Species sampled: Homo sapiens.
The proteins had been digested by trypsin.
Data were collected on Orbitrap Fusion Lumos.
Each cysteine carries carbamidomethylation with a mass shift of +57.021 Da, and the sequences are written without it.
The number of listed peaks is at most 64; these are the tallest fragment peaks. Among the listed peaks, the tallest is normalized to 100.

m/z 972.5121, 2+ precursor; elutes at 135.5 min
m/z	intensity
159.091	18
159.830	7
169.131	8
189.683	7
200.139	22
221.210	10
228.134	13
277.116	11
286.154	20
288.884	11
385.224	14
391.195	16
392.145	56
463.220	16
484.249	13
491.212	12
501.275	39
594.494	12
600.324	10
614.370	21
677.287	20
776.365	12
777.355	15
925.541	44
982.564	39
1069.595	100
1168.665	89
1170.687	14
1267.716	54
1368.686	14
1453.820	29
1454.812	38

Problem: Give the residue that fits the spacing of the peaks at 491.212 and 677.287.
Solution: The gap comes to 186.075. The residue that fits is tryptophan (W), residue mass 186.079.

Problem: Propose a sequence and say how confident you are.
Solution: FEDVWVVSGPLTLPQTR (confidence 99%)

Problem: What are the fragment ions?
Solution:
* 501.275 = y4
* 614.370 = y5
* 925.541 = y8
* 982.564 = y9
* 1069.595 = y10
* 1168.665 = y11
* 1267.716 = y12
* 1453.820 = y13
* 277.116 = b2
* 392.145 = b3
* 491.212 = b4
* 677.287 = b5
* 776.365 = b6
* 484.249 = y4-NH3
* 463.220 = a4
* 286.154 = internal VW
* 385.224 = internal VWV
* 159.091 = Imm-W
* 1454.812 = y13 isotope

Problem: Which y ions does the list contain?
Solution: y4, y5, y8, y9, y10, y11, y12 and y13.

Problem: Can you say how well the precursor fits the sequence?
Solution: Referenced to the computed m/z of 972.5149, the error is -2.9 ppm.

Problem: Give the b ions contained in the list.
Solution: b2, b3, b4, b5 and b6.

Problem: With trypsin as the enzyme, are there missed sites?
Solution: It has none.